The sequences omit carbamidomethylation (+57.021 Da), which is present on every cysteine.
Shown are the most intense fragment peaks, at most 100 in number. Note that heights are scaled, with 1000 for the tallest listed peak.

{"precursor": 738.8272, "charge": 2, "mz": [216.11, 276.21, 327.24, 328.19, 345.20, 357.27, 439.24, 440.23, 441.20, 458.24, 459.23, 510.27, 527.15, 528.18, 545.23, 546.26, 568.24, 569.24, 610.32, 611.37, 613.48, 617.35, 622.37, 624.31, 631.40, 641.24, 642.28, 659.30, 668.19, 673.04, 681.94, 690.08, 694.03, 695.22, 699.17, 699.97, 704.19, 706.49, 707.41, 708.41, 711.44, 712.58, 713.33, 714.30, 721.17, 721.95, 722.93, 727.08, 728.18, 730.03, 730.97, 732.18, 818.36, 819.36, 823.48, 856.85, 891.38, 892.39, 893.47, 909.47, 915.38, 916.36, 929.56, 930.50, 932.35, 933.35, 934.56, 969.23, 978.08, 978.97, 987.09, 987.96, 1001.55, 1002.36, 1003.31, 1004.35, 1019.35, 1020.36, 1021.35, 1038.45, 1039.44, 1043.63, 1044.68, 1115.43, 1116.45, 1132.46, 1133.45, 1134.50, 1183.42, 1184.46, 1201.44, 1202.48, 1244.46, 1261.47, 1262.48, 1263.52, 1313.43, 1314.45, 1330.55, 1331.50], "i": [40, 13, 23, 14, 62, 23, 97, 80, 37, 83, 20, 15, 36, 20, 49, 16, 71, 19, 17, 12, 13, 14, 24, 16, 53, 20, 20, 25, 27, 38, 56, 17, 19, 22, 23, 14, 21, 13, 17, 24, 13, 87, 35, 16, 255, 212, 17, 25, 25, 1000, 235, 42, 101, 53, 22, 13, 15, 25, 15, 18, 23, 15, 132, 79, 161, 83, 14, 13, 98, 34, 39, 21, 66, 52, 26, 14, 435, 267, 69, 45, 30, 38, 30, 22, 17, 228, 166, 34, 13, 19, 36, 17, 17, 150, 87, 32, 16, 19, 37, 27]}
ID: NTELSNSYEYEK - 0.99
Chemical formula: C63H93N15O26 | Mass error: -1.2 ppm | Matched intensity: 56% | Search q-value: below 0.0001
Peak identities:
* 439.24 = y3
* 568.24 = y4
* 818.36 = y6
* 932.35 = y7
* 1019.35 = y8
* 1132.46 = y9
* 1261.47 = y10
* 681.94 = y11^2
* 216.11 = b2
* 345.20 = b3
* 458.24 = b4
* 545.23 = b5
* 659.30 = b6
* 1038.45 = b9
* 1201.44 = b10
* 1330.55 = b11
* 713.33 = y5-H2O
* 915.38 = y7-NH3
* 1115.43 = y9-NH3
* 327.24 = b3-H2O
* 527.15 = b5-H2O
* 642.28 = b6-NH3
* 892.39 = b8-NH3
* 730.03 = p-H2O^2
* 459.23 = b4 isotope
* 546.26 = b5 isotope
* 569.24 = y4 isotope
* 819.36 = y6 isotope
* 893.47 = b8-NH3 isotope
* 916.36 = y7-NH3 isotope
* 933.35 = y7 isotope
* 1039.44 = b9 isotope
* 1116.45 = y9-NH3 isotope
* 1133.45 = y9 isotope
* 1202.48 = b10 isotope
* 1262.48 = y10 isotope
* 1331.50 = b11 isotope

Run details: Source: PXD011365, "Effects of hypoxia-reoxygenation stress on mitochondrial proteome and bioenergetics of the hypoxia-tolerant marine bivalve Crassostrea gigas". Source organism: Magallana gigas. Recorded for this sample: material: gill mitochondria; extract: phosphoprotein-enriched mitochondrial proteins. Peptides were generated by digestion with trypsin. Fragment m/z values are accurate only to about 0.5.